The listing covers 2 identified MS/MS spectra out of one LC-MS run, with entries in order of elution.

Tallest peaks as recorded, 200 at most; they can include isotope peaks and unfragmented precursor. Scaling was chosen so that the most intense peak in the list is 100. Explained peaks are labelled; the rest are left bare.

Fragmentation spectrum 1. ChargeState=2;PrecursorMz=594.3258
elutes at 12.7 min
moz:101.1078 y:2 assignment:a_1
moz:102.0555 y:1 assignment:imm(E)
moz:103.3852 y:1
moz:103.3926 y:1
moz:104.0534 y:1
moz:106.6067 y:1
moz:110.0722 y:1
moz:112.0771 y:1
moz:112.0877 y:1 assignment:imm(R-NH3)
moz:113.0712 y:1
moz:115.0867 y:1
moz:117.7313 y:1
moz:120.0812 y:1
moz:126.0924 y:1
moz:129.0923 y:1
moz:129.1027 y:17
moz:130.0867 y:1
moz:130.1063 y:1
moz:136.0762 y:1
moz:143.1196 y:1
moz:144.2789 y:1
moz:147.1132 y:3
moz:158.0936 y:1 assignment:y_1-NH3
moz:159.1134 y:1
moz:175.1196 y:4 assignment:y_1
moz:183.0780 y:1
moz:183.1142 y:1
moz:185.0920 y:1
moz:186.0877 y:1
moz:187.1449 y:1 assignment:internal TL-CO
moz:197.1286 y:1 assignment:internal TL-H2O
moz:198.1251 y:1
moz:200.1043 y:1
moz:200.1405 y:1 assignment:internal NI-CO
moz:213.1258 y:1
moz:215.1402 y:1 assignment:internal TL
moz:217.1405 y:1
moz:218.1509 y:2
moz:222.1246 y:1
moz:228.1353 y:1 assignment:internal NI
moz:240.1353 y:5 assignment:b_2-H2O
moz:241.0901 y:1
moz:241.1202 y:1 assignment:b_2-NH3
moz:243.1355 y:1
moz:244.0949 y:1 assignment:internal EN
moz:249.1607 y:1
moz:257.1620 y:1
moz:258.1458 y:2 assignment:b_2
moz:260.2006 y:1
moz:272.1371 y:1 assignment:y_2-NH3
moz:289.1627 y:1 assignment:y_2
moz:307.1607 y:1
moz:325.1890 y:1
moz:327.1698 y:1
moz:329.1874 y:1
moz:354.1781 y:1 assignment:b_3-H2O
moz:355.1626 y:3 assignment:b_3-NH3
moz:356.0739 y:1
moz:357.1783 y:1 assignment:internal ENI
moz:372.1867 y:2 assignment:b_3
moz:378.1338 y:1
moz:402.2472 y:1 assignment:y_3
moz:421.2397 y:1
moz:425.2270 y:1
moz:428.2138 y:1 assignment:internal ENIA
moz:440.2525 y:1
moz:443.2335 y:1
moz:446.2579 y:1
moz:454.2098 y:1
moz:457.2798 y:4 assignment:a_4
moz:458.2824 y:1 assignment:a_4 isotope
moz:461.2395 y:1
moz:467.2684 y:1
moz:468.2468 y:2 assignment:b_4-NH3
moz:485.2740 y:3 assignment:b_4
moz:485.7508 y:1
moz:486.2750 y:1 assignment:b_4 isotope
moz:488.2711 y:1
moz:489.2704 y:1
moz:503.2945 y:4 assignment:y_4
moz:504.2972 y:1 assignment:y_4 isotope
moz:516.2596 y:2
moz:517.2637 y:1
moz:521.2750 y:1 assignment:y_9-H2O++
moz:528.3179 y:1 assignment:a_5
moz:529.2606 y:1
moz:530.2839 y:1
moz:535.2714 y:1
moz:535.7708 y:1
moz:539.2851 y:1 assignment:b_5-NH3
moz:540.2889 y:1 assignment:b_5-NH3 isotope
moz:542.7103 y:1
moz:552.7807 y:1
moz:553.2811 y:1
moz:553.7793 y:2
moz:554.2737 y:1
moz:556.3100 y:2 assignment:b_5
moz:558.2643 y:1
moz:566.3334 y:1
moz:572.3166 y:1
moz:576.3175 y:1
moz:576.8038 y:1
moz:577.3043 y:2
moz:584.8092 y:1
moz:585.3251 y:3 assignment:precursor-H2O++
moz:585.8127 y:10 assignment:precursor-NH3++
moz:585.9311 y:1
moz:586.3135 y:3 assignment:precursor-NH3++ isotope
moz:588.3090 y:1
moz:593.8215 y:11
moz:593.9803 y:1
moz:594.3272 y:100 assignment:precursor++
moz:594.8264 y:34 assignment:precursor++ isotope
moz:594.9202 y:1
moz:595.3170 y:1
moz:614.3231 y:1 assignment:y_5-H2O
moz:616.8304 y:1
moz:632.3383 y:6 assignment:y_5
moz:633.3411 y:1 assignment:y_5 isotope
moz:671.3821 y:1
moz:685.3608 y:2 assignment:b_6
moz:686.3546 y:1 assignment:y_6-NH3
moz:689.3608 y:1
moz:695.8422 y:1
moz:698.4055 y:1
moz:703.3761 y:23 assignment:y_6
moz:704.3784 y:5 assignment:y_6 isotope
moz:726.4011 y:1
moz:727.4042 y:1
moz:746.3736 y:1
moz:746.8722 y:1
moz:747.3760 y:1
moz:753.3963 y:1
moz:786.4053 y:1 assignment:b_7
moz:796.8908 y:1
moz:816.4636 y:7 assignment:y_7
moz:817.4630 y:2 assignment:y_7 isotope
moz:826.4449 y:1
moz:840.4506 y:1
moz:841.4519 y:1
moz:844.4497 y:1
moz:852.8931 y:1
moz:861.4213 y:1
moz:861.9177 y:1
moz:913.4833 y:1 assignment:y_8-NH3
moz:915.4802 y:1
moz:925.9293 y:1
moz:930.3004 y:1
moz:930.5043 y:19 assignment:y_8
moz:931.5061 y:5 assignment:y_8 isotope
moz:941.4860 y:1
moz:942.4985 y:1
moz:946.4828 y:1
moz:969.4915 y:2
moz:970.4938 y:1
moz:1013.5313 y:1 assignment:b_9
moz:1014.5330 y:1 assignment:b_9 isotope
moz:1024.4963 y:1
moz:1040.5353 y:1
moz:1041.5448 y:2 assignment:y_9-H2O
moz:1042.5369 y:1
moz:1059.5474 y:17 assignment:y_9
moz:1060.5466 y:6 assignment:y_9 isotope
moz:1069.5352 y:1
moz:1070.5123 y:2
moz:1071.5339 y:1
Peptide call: KENIAETLNR
Probability correct: 0.99
Other possibilities: n/a
Modifications: none; Calculated mass: 1186.6306 Da; Bond coverage: 9 of 9; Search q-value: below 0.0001; Protein's organism: Nitratidesulfovibrio vulgaris

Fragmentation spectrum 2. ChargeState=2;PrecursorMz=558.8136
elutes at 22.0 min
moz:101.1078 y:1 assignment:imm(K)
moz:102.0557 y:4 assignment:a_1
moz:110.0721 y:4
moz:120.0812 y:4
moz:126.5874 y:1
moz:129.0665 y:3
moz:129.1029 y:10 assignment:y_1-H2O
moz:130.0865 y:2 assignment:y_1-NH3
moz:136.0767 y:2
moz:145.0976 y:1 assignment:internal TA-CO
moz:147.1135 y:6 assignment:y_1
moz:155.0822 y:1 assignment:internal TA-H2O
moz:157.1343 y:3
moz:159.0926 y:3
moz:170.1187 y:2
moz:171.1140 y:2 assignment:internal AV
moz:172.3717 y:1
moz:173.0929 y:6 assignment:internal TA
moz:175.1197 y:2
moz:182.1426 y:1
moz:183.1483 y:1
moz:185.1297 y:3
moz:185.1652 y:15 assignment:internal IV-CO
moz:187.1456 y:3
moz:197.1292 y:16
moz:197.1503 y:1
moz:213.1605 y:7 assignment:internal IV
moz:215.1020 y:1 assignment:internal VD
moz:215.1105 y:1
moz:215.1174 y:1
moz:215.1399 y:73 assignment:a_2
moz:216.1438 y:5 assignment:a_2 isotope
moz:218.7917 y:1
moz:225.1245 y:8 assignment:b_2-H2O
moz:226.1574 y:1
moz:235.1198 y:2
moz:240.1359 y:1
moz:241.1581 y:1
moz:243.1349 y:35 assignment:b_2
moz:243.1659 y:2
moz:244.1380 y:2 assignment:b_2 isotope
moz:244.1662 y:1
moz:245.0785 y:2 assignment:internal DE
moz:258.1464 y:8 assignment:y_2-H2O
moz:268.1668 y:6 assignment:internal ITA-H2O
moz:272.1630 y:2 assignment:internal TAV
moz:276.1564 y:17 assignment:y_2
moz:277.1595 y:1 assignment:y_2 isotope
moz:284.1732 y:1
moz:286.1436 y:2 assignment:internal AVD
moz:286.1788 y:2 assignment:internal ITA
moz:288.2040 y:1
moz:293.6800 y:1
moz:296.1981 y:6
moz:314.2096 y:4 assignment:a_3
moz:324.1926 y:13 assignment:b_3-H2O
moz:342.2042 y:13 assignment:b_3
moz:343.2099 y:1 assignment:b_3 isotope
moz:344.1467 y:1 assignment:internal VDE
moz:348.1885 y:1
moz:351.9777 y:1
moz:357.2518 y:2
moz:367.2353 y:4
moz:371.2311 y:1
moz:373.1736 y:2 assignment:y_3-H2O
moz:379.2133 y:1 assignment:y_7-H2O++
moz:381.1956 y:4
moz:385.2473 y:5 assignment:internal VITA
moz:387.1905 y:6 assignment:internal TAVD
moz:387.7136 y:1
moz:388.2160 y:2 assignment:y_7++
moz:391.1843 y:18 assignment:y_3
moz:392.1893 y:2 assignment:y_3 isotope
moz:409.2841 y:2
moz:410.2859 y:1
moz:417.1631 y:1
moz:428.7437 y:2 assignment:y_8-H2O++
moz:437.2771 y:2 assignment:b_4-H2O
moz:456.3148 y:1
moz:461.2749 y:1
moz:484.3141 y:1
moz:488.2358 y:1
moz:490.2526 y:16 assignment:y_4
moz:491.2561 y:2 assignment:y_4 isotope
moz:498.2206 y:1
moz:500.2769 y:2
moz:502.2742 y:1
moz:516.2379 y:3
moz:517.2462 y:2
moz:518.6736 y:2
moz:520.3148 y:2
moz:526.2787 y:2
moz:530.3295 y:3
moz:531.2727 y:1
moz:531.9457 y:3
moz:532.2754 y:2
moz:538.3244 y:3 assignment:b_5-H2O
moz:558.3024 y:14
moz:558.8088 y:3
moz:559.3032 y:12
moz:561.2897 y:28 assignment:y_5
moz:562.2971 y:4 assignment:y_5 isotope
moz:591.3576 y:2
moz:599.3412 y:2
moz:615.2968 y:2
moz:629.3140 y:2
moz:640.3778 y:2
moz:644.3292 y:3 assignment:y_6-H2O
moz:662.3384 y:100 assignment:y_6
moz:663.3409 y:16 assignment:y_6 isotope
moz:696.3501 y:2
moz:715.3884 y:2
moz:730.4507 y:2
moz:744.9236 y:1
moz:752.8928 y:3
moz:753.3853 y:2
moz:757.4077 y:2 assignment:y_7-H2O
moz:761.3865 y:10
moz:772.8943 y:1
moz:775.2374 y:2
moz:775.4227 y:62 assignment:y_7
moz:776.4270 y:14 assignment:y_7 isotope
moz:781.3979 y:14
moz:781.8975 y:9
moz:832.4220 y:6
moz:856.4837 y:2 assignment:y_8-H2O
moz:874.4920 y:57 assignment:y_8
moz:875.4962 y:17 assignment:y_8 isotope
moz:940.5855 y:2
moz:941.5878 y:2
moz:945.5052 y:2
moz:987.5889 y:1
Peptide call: EIVITAVDEK
Probability correct: 0.99
Other possibilities: n/a
Modifications: none; Calculated mass: 1115.6074 Da; Bond coverage: 8 of 9; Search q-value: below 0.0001; Protein's organism: Nitratidesulfovibrio vulgaris

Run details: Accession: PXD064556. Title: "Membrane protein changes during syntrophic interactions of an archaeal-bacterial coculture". Species listed for the study: Nitratidesulfovibrio vulgaris str. Hildenborough and Methanococcus maripaludis S2. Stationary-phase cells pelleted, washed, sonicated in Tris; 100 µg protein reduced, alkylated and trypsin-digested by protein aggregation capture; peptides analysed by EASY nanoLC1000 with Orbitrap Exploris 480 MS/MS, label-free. Sample details: material: whole cells; medium: CCMA medium, anaerobic, 37 °C; time: stationary phase. Protease for the digest: trypsin. Spectra from Orbitrap Exploris 480, fragmentation method HCD.